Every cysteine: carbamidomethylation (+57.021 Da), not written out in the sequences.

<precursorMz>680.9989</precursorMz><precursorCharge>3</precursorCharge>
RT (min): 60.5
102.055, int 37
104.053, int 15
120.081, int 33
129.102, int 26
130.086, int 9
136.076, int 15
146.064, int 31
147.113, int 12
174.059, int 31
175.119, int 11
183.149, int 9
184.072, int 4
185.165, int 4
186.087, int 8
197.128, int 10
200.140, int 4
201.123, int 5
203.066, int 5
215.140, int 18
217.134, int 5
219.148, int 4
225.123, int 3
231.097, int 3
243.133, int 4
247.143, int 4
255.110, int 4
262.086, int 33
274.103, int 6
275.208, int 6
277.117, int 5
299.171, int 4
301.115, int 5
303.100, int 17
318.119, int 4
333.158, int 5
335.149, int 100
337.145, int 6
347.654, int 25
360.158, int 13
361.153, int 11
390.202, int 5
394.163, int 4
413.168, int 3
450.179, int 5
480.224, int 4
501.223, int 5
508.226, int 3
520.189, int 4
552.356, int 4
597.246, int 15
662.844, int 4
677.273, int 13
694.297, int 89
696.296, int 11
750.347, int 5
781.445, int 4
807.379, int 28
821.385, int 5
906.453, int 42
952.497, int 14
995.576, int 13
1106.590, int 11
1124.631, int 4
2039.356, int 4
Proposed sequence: GGM(ox)VFELANSIVLPFDCR
P(correct): 0.99
Could also be: none found
Monoisotopic mass: 2039.9809 Da
Mass error: -2.9 ppm
Explained intensity: 66%
Precursor neutral mass: 2039.975 Da
Order not fixed by the main ion series: G1-M3, E6-L7, N9-I11
Annotated peaks:
175.119,y1
335.149,y2
450.179,y3
597.246,y4
694.297,y5
347.654,y5(2+)
807.379,y6
906.453,y7
262.086,b3
361.153,b4
508.226,b5
750.347,b7
821.385,b8
318.119,y2-17
677.273,y5-17
333.158,a4
480.224,a5
186.087,int(AN)
201.123,int(SI)
215.140,int(EL-28)
219.148,int(VF-28)
225.123,int(EL-18)
243.133,int(EL)
247.143,int(VF)
277.117,int(FE)
299.171,int(LAN)
360.158,int(PFD)
390.202,int(FEL)
520.189,int(PFDC)
102.055,E immonium
104.053,M immonium
120.081,F immonium

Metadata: Species: Homo sapiens. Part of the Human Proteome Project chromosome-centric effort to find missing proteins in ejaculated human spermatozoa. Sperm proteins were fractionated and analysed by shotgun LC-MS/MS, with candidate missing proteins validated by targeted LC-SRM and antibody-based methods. Proteolysis was carried out with trypsin. Note that fragmentation was by HCD.